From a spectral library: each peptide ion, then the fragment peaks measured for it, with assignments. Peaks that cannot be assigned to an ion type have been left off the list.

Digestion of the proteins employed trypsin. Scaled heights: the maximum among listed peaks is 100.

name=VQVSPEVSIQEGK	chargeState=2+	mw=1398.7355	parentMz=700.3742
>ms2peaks
129.101: 100 = y1-H2O | 187.108: 13 = y2-NH3 | 211.107: 16 = b2-NH3 | 228.134: 70 = b2 | 315.168: 7 = y3-H2O | 327.204: 20 = b3 | 461.237: 10 = y4 | 574.323: 6 = y5
661.344: 18 = y6 | 760.417: 11 = y7 | 986.515: 51 = y9 | 1073.542: 43 = y10 | 1172.618: 31 = y11 | 1282.657: 6 = y12-H2O
How sure: almost certain, 99%

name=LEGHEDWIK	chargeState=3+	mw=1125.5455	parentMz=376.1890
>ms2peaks
102.056: 35 = Imm-E | 110.071: 71 = Imm-H | 147.115: 100 = y1 | 159.090: 34 = Imm-W | 215.139: 18 = a2 | 242.188: 5 = y2-H2O | 260.197: 17 = y2 | 306.119: 11 = int EGH-H2O
324.131: 13 = int EGH | 382.137: 7 = int HED | 431.155: 7 = int EDW | 453.174: 6 = int EGHE | 561.303: 13 = y4 | 690.349: 24 = y5 | 827.408: 35 = y6 | 884.428: 27 = y7
995.452: 32 = y8-H2O | 1013.470: 12 = y8
How sure: almost certain, 99%

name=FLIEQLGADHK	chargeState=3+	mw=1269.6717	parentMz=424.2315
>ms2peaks
110.071: 17 = Imm-H | 120.081: 100 = Imm-F | 199.180: 14 = int LI-CO | 225.099: 2 = int DH-CO | 227.175: 6 = int LI | 233.167: 35 = a2 | 253.094: 2 = int DH | 261.160: 16 = b2
264.132: 2 = y5++ | 266.162: 7 = y2-H2O | 284.172: 21 = y2 | 320.676: 2 = y6++ | 371.194: 9 = int IEQ | 374.243: 4 = b3 | 381.152: 6 = int GADH | 470.238: 4 = y4
503.288: 5 = b4 | 509.249: 7 = y5-H2O | 527.257: 44 = y5 | 640.341: 17 = y6 | 751.371: 13 = y7-NH3 | 768.398: 7 = y7 | 784.435: 4 = b7-NH3 | 879.433: 6 = y8-H2O
897.435: 15 = y8
How sure: almost certain, 99%

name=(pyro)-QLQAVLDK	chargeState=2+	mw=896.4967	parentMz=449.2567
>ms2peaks
101.071: 51 = Imm-Q | 147.113: 69 = y1 | 197.128: 81 = a2 | 225.123: 25 = b2 | 262.140: 77 = y2 | 325.187: 16 = a3 | 328.190: 32 = y6-H2O++ | 353.182: 100 = b3
375.226: 90 = y3 | 424.221: 24 = b4 | 474.292: 39 = y4 | 545.329: 57 = y5 | 656.359: 43 = y6-NH3
How sure: almost certain, 99%

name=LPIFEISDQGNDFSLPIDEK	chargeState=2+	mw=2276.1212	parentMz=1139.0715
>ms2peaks
120.081: 20 = Imm-F | 129.102: 17 = y1-H2O | 147.113: 9 = y1 | 183.147: 21 = a2 | 211.143: 29 = b2 | 229.118: 6 = int ID | 300.129: 5 = int QGN | 324.228: 10 = b3
391.182: 12 = y3 | 455.212: 6 = int PIDE | 471.293: 6 = b4 | 487.256: 23 = int PIFE | 583.311: 9 = y5-H2O | 601.320: 100 = y5 | 714.408: 15 = y6 | 801.435: 12 = y7
948.496: 14 = y8 | 1063.525: 7 = y9 | 1234.596: 13 = y11 | 1329.632: 6 = b12 | 1345.625: 7 = y12-NH3 | 1477.683: 10 = y13 | 1545.737: 8 = b14-H2O | 1564.710: 20 = y14
1677.805: 8 = y15
How sure: almost certain, 99%

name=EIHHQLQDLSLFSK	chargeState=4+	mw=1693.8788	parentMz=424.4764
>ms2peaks
110.071: 35 = Imm-H | 120.080: 100 = Imm-F | 147.113: 55 = y1 | 234.145: 33 = y2 | 371.188: 27 = b6-NH3++ | 379.210: 59 = int HQL | 381.212: 37 = y3 | 494.296: 14 = y4
581.324: 19 = y5 | 627.297: 11 = b5-H2O | 758.385: 15 = b6 | 983.471: 51 = b8-H2O | 1001.484: 46 = b8
How sure: almost certain, 99%